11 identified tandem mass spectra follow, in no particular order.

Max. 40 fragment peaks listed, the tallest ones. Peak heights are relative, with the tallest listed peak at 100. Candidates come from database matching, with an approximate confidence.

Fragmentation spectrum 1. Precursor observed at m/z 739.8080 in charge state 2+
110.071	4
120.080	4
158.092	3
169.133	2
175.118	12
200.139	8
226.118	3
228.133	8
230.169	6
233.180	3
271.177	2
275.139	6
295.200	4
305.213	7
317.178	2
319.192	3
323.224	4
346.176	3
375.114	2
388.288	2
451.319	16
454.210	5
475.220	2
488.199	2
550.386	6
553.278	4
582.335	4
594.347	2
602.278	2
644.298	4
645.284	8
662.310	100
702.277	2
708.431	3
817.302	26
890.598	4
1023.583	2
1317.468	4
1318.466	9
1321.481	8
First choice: [+304.2071]-C[+45.9877]VC[+45.9877]DPAGC[+45.9877]LR
Conf.: probable
Neutral mass: 1477.601 Da
Fragment ions:
662.31 y6
817.30 b4
175.12 y1
645.28 y6-NH3
305.21 cleaved tag
454.21 b1
553.28 b2
226.12 int PAG
158.09 y1-NH3
488.20 int PAGC[+45.9877]L
375.11 int PAGC[+45.9877]
271.18 y2-NH3
702.28 b3

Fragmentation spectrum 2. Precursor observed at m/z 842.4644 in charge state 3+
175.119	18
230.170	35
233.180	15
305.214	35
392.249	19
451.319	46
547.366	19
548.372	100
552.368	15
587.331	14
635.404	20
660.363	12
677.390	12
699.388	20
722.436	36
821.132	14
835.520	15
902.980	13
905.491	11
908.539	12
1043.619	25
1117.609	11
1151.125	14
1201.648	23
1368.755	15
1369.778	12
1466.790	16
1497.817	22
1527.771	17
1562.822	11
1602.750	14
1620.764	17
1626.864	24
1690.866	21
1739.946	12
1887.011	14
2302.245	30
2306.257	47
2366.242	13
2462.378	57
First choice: (+304.21)-SERPPTVLM(+15.99)TEELSSPK(+304.21)
Conf.: probable
Modifications: a TMTpro tag on the N-terminus, oxidation on M9 and a TMTpro tag on K17 | Calculated mass: 2524.3704 Da | Share of listed intensity explained: 43% | Bonds covered: 7 of 16 | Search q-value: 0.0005 | Neutral mass: 2524.371 Da | Order not fixed by the main ion series: E2-R3, P4-E12
Fragment ions:
548.37 y2
451.32 y1
722.44 y4
305.21 cleaved tag
1626.86 b12-CH4SO
1497.82 b11-CH4SO
1690.87 b12
635.40 y3
392.25 b1
835.52 y5
821.13 precursor-CH4SO^3
660.36 b3-NH3
677.39 b3
1739.95 b13-CH4SO

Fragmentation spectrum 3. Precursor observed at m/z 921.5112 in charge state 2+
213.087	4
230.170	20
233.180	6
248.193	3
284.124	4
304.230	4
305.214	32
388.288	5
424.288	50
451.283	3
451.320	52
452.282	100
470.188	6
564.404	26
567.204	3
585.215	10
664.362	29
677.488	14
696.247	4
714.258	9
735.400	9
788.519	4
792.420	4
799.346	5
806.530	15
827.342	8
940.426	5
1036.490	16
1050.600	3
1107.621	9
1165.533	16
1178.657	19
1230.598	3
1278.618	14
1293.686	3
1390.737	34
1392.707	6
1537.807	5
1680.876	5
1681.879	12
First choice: (+304.21)-FPDAGEDELLK(+304.21)
Conf.: confident
Modifications: a TMTpro tag on the N-terminus and a TMTpro tag on K11 | Calculated mass: 1841.0068 Da | Share of listed intensity explained: 82% | Bonds covered: 9 of 10 | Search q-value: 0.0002 | Neutral mass: 1841.008 Da | Order not fixed by the main ion series: E6-D7
Fragment ions:
452.28 b1
451.32 y1
424.29 a1
1390.74 y10
305.21 cleaved tag
664.36 b3
564.40 y2
1178.66 y8
1165.53 b8
1036.49 b7
806.53 y4
677.49 y3
1278.62 b9
585.22 int PDAGED
735.40 b4
1107.62 y7
470.19 int PDAGE
213.09 int PD
284.12 int PDA
788.52 y4-H2O
792.42 b5
1050.60 y6
1293.69 y9

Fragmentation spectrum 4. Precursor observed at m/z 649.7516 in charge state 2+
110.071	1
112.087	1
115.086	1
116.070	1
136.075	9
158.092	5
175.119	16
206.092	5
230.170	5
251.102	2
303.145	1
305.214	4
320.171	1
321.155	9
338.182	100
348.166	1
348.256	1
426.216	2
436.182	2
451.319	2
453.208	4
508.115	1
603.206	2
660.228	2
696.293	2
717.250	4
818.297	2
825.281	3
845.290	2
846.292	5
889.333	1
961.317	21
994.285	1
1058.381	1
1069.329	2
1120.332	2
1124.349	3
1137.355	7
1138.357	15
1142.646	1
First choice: [+304.2071]-C[+45.9877]C[+45.9877]GGEDYR
Conf.: probable
Neutral mass: 1297.489 Da
Fragment ions:
338.18 y2
961.32 b6
175.12 y1
321.16 y2-NH3
136.08 imm Y
846.29 b5
158.09 y1-NH3
453.21 y3
717.25 b4
305.21 cleaved tag
660.23 b3
845.29 y7
696.29 y6
603.21 b2
818.30 a5
436.18 y3-NH3
426.22 a1
112.09 imm R-NH3
320.17 y2-H2O

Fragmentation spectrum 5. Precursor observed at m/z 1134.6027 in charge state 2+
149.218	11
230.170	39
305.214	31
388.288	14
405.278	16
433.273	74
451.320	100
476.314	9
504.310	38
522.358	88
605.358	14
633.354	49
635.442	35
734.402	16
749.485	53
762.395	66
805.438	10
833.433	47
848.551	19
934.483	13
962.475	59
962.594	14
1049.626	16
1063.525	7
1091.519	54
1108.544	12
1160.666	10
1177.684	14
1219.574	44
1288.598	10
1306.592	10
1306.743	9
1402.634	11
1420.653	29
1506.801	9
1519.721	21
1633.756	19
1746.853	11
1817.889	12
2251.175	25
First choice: (+304.21)-QAEEAEEQSNVNLAK(+304.21)
Conf.: confident
Modifications: a TMTpro tag on the N-terminus and a TMTpro tag on K15 | Calculated mass: 2267.1890 Da | Share of listed intensity explained: 89% | Bonds covered: 14 of 14 | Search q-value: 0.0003 | Neutral mass: 2267.191 Da | Order not fixed by the main ion series: none
Fragment ions:
451.32 y1
522.36 y2
433.27 b1
762.40 b4
962.48 b6
1091.52 b7
749.49 y4
633.35 b3
833.43 b5
1219.57 b8
504.31 b2
635.44 y3
305.21 cleaved tag
1420.65 b10
1519.72 b11
1633.76 b12
848.55 y5
734.40 a4
1049.63 y7
405.28 a1
605.36 a3
1177.68 y8
962.59 y6
934.48 a6
1817.89 b14
1402.63 b10-H2O
1746.85 b13
1288.60 b9-H2O
1160.67 y8-NH3
805.44 a5
476.31 a2
1506.80 y11
1063.53 a7

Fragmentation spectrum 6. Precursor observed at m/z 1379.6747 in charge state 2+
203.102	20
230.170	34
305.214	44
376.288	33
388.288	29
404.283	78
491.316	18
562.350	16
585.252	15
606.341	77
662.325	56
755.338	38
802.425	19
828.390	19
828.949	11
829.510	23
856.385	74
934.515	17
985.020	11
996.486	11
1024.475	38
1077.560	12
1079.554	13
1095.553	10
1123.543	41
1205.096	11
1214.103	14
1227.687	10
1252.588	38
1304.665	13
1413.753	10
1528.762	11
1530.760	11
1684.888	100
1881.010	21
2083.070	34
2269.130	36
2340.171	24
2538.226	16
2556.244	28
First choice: [+304.2071]-VSDC[+45.9877]TPAVEK[+304.2071]PVSDADASEPS
Conf.: probable
Neutral mass: 2757.335 Da
Fragment ions:
1684.89 b10
404.28 b1
606.34 b3
856.39 b5
305.21 cleaved tag
1123.54 b8
1252.59 b9
755.34 b4
1024.48 b7
2269.13 b16
2083.07 b14
376.29 a1
2556.24 b19
2340.17 b17
829.51 int PAVEK[+304.2071]
1881.01 b12
203.10 y2
828.39 a5
491.32 b2
2538.23 b19-H2O
562.35 int EK[+304.2071]
585.25 int PVSDAD
1214.10 b18^2
1077.56 b15^2
996.49 a7
1205.10 b18-H2O^2
1095.55 a8

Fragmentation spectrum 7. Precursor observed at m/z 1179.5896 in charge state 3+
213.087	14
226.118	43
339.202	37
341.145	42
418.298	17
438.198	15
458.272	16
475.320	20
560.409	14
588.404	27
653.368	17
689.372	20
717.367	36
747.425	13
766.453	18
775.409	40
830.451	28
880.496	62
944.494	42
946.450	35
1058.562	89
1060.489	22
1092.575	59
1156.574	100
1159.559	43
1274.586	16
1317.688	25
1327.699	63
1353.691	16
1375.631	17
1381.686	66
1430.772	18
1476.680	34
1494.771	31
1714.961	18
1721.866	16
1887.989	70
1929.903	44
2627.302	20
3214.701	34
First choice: [+304.2071]-M[+15.9949]QHLNPDPQLIPDQITTDVNPEC[+45.9877]LVSPR
Conf.: probable
Neutral mass: 3535.747 Da
Fragment ions:
1156.57 b7
1381.69 b9
880.50 b5-CH4SO
1092.58 b7-CH4SO
1929.90 y17
226.12 int PQ
1159.56 y10
341.15 int DPQ
944.49 b5
339.20 int PQL
717.37 b3
946.45 y8
1476.68 y13
1494.77 b10
830.45 b4
1317.69 b9-CH4SO
1060.49 y9
689.37 a3
1430.77 b10-CH4SO
766.45 b4-CH4SO
1375.63 y12
653.37 b3-CH4SO
458.27 y4
1353.69 a9
1274.59 y11
438.20 int PDPQ
213.09 int PD

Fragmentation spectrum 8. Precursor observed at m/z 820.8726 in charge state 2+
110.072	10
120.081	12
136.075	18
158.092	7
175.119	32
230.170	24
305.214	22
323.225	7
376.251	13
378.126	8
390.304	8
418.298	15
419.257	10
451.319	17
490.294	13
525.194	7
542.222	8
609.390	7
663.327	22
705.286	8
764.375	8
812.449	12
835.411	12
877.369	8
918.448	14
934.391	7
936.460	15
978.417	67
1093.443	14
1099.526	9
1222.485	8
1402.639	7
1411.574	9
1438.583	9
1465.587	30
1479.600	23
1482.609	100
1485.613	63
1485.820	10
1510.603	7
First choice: [+304.2071]-NEDTATYFC[+45.9877]AR
Conf.: probable
Neutral mass: 1639.731 Da
Fragment ions:
978.42 y8
175.12 y1
663.33 b3
305.21 cleaved tag
136.08 imm Y
936.46 b6
918.45 b6-H2O
1093.44 y9
120.08 imm F
835.41 b5
419.26 b1
1099.53 b7
542.22 y4
877.37 y7
764.38 b4
705.29 y5
1222.49 y10
378.13 y3-NH3
158.09 y1-NH3
525.19 y4-NH3

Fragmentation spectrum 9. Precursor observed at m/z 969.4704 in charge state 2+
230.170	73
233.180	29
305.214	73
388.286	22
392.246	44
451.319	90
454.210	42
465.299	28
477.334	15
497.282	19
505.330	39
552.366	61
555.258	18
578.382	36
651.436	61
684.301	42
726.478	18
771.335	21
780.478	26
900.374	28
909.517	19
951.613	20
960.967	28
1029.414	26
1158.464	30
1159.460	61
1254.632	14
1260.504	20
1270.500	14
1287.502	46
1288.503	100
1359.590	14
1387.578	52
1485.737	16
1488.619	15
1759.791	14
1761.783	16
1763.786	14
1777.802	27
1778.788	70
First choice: [+304.2071]-C[+45.9877]TESEEEEVTK[+304.2071]
Conf.: probable
Neutral mass: 1936.926 Da
Fragment ions:
451.32 y1
305.21 cleaved tag
651.44 y3
552.37 y2
1287.50 b8
454.21 b1
684.30 b3
1158.46 b7
900.37 b5
780.48 y4
1029.41 b6
771.34 b4
909.52 y5
555.26 b2
1254.63 y8

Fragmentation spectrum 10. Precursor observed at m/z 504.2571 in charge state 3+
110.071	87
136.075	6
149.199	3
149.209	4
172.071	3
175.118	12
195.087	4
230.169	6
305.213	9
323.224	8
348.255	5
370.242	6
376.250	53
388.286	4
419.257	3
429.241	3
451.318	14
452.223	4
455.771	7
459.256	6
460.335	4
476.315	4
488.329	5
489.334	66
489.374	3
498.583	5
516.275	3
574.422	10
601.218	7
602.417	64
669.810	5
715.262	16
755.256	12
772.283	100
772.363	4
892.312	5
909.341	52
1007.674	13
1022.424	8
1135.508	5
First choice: [+304.2071]-ALLHGNC[+45.9877]YNR
Conf.: probable
Neutral mass: 1509.749 Da
Fragment ions:
772.28 y6
110.07 imm H
489.33 b2
602.42 b3
376.25 b1
909.34 y7
715.26 y5
175.12 y1
755.26 y6-NH3
574.42 a3
305.21 cleaved tag
1022.42 y8
601.22 y4
455.77 b6^2
136.08 imm Y
370.24 b4^2
498.58 precursor-NH3^3
1135.51 y9
892.31 y7-NH3
348.26 a1
195.09 int HG
452.22 y3
172.07 int GN

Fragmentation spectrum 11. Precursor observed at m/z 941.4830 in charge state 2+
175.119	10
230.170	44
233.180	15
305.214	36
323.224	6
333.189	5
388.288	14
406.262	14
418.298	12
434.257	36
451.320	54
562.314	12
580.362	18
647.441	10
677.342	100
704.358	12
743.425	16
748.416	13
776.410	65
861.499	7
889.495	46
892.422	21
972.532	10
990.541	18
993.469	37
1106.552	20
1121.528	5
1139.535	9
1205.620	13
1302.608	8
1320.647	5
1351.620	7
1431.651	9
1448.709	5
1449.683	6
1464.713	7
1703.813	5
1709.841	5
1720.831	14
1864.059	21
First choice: [+304.2071]-EQDVITC[+45.9877]YEK[+304.2071]
Conf.: probable
Neutral mass: 1880.951 Da
Fragment ions:
677.34 b3
776.41 b4
451.32 y1
889.50 b5
993.47 y5
434.26 b1
305.21 cleaved tag
892.42 y4
1106.55 y6
990.54 b6
580.36 y2
743.43 y3
406.26 a1
1205.62 y7
748.42 a4
562.31 b2
972.53 b6-H2O
1139.54 b7
1431.65 b9
1302.61 b8
861.50 a5
1121.53 b7-H2O
1448.71 y9
1320.65 y8

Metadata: Organism of origin: Mus musculus. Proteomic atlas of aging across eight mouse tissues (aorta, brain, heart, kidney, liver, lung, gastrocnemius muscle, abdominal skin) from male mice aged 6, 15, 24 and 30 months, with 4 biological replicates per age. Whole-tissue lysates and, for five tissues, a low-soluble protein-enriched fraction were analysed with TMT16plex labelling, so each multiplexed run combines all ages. Enzyme: trypsin. Recorded on Orbitrap Fusion Lumos.